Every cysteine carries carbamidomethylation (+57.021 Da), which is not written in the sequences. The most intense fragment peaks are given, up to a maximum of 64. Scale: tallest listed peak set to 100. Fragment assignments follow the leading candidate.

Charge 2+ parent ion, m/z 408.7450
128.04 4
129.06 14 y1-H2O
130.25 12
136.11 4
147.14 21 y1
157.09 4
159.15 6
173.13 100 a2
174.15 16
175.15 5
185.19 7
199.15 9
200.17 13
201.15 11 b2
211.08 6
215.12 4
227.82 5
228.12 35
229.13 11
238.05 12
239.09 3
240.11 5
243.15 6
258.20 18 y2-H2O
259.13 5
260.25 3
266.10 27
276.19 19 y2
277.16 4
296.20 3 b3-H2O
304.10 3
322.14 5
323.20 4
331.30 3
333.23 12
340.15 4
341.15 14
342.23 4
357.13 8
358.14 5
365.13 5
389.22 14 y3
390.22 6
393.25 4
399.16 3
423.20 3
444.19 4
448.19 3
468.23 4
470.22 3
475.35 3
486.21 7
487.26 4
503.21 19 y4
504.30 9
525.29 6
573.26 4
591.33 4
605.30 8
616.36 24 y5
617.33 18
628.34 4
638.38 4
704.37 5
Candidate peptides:
- SLINLEK (confident)
Chemical formula: C36H65N9O12; Theoretical neutral mass: 815.4753 Da; Precursor error: +0.2 ppm; Bond coverage: 5 of 6; Source protein: ATP-dependent zinc metalloprotease FtsH (ftsH, Q10ZF7); Organism: Trichodesmium erythraeum; Precursor neutral mass: 815.475 Da; Order not fixed by the main ion series: S1-L2

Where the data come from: The biological source of the sample is Trichodesmium erythraeum IMS101. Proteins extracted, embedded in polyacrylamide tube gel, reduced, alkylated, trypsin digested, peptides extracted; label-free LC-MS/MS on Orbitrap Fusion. Sample details: strain: IMS101. The proteins were cleaved with trypsin. Recorded on Orbitrap Fusion. Fragment m/z values are accurate only to about 0.5.